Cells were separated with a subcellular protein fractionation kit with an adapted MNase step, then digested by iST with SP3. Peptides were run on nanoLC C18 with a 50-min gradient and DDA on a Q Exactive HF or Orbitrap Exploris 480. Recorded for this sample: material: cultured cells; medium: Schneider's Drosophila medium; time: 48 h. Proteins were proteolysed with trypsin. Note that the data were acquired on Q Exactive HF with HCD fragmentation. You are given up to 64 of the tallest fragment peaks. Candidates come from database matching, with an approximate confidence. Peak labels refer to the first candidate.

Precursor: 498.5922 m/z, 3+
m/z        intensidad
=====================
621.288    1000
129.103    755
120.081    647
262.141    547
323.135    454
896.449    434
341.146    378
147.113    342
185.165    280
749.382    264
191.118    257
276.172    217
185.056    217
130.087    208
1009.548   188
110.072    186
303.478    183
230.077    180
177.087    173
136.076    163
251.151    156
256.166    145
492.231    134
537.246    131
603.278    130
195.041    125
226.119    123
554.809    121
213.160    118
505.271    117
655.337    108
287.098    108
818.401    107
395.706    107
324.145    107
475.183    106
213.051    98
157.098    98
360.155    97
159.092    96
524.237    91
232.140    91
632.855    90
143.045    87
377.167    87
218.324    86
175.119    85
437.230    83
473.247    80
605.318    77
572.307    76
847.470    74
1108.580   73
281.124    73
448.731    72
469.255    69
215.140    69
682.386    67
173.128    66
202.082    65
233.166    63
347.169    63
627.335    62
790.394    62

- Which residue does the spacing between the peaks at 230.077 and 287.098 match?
  The spacing comes out at 57.021. That corresponds to glycine (G), residue mass 57.021.

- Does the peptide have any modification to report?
  No, nothing to report.

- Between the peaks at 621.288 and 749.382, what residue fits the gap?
  Peak-to-peak difference 128.094; matches lysine (K), residue mass 128.095.

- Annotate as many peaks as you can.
  - 120.081: F immonium
- 129.103: y_1-H2O
- 130.087: y_1-NH3
- 147.113: y_1
- 157.098: GV internal
- 185.165: VL-CO internal
- 202.082: a_2
- 213.051: b_2-NH3
- 213.160: VL internal
- 230.077: b_2
- 256.166: GVV internal
- 262.141: y_2
- 276.172: FK internal
- 287.098: b_3
- 360.155: PFD internal
- 377.167: y_3
- 448.731: y_7++
- 475.183: PFDD internal
- 505.271: y_8++
- 524.237: y_4
- 554.809: y_9++
- 603.278: y_5-H2O
- 621.288: y_5
- 632.855: y_11++
- 749.382: y_6
- 896.449: y_7
- 1009.548: y_8

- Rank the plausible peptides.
  DNGVVLFKPFDDK
Chance of being right: 99%

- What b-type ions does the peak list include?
  b2 and b3.